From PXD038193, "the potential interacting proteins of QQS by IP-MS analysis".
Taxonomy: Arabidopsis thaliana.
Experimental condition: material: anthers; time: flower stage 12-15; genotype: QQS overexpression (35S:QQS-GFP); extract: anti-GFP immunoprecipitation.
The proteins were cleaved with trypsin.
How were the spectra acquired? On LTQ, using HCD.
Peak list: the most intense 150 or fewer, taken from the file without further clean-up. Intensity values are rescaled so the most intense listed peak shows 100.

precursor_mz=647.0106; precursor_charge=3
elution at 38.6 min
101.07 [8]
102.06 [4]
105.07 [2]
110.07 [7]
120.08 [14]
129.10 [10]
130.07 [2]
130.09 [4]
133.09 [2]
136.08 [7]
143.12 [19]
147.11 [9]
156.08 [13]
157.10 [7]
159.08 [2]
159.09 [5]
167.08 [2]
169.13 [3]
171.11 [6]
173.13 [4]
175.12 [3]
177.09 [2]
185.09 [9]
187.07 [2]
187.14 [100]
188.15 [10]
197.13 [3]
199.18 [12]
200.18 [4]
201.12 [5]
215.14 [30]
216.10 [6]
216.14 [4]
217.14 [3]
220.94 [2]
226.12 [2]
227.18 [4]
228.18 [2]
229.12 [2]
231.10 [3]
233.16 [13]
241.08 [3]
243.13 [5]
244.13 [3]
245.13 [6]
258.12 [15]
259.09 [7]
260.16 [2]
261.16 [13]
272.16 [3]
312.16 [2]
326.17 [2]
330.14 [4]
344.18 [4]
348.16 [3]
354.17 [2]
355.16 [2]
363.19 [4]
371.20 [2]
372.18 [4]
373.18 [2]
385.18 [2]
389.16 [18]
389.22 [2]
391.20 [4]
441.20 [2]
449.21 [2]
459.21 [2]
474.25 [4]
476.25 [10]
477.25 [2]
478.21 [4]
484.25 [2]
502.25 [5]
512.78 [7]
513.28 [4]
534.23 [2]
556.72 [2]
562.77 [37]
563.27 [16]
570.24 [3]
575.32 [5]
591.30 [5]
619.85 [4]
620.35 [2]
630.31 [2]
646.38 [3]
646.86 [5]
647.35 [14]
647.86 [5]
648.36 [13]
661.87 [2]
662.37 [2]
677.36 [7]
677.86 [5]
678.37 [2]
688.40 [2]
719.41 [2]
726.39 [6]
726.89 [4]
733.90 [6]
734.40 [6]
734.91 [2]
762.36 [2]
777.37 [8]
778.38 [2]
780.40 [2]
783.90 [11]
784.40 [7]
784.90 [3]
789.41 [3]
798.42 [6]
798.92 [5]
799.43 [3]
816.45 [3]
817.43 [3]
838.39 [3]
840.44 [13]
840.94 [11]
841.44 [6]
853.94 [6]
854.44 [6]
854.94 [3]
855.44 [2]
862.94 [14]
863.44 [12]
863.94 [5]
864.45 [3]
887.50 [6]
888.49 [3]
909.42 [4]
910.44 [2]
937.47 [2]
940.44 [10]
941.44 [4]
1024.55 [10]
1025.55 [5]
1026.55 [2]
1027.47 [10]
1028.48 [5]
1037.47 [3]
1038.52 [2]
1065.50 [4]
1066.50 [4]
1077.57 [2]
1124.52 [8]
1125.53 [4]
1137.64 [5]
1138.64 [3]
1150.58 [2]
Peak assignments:
| m/z | ion |
|---|---|
| 147.11 | y1 +K |
| 261.16 | y2 +N |
| 389.22 | y3 +Q |
| 476.25 | y4 +S |
| 575.32 | y5 +V |
| 688.40 | y6 +I |
| 816.45 | y7 +Q |
| 887.50 | y8 +A |
| 1024.55 | y9 +H |
| 512.78 | y9 2+ |
| 1137.64 | y10 +I |
| 619.85 | y11 2+ +T |
| 677.36 | y12 2+ +D |
| 733.90 | y13 2+ +L |
| 798.42 | y14 2+ +E |
| 862.94 | y15 2+ +E |
| 215.14 | b2 +TL |
| 344.18 | b3 +E |
| 129.10 | y1-H2O |
| 130.09 | y1-NH3 |
| 244.13 | y2-NH3 |
| 371.20 | y3-H2O |
| 459.21 | y4-NH3 |
| 789.41 | y14-H2O 2+ |
| 853.94 | y15-H2O 2+ |
| 197.13 | b2-H2O |
| 326.17 | b3-H2O |
| 187.14 | a2 |
| 330.14 | internal SQN |
| 354.17 | internal LEE-H2O |
| 372.18 | internal LEE |
| 101.07 | Q immonium |
| 102.06 | E immonium |
| 110.07 | H immonium |
| 188.15 | a2 M+1 |
| 216.14 | b2 M+1 |
| 373.18 | internal LEE M+1 |
| 477.25 | y4 M+1 |
| 513.28 | y9 2+ M+1 |
| 620.35 | y11 2+ M+1 |
| 677.86 | y12 2+ M+1 |
| 734.40 | y13 2+ M+1 |
| 734.91 | y13 2+ M+2 |
| 798.92 | y14 2+ M+1 |
| 799.43 | y14 2+ M+2 |
| 854.44 | y15-H2O 2+ M+1 |
| 854.94 | y15-H2O 2+ M+2 |
| 855.44 | y15-H2O 2+ M+3 |
| 863.44 | y15 2+ M+1 |
| 863.94 | y15 2+ M+2 |
| 864.45 | y15 2+ M+3 |
| 888.49 | y8 M+1 |
| 1025.55 | y9 M+1 |
| 1026.55 | y9 M+2 |
| 1138.64 | y10 M+1 |
Candidate peptides:
1) TLEELDTIHAQIVSQNK	0.99
Formula: C83H139N23O30
Explained intensity: 44%
Bonds covered: 15 of 16
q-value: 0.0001
Order not fixed by the main ion series: T1-L2
Likely interfering peptide: GIPSYWIDSEK (2+, m/z 647.82): b2 171.11, y3 363.19, y4 478.21, y5 591.30, y7 940.44, y8 1027.47, y9 1124.52